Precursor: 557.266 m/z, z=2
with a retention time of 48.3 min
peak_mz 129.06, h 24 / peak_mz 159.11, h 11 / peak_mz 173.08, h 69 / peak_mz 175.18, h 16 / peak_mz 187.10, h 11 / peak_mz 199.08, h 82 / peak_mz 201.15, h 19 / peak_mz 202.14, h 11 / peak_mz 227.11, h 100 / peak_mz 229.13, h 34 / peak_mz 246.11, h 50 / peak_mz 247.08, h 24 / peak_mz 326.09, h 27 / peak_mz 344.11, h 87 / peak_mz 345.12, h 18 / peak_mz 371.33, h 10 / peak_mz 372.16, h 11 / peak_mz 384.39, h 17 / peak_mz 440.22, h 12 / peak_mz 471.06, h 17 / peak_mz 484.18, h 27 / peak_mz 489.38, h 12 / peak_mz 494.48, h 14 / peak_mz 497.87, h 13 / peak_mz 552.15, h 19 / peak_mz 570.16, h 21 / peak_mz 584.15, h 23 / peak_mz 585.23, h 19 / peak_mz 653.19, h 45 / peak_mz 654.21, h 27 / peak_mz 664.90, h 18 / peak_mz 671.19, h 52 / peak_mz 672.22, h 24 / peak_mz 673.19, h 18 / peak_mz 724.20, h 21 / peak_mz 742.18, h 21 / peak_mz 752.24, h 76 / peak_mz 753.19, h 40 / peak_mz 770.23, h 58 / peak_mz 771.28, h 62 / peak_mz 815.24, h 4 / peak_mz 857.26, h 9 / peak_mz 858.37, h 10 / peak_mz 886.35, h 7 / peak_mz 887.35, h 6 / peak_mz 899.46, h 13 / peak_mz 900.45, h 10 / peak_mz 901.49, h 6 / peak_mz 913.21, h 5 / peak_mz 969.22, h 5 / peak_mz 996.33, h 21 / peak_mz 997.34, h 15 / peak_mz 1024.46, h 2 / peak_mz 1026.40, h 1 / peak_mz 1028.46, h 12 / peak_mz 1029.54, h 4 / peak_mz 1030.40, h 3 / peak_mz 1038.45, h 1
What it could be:
* SLMDHSVPEV (high)
Molecular formula: C47H76N12O17S
Monoisotopic mass: 1112.5172 Da
Cleavages seen: 7 of 9
Residues whose order the peaks leave open: M3-H5
Interpreted peaks:
344.11	y3
752.24	b7-H2O
173.08	a2
770.23	b7
671.19	b6
653.19	b6-H2O
753.19	b7-H2O isotope
326.09	y3-H2O
247.08	y2
672.22	b6 isotope
584.15	b5
996.33	b9
201.15	b2
997.34	b9 isotope
913.21	y8
1026.40	y9

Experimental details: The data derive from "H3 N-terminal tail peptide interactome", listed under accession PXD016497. Sample organism: Xenopus laevis. Conditions of this sample: material: egg extract; extract: biotinylated H3.3 N-terminal tail peptide pull-down, streptavidin beads. Protease for the digest: trypsin. Acquisition: HCD on Orbitrap Fusion. Fragment m/z values are accurate only to about 0.5.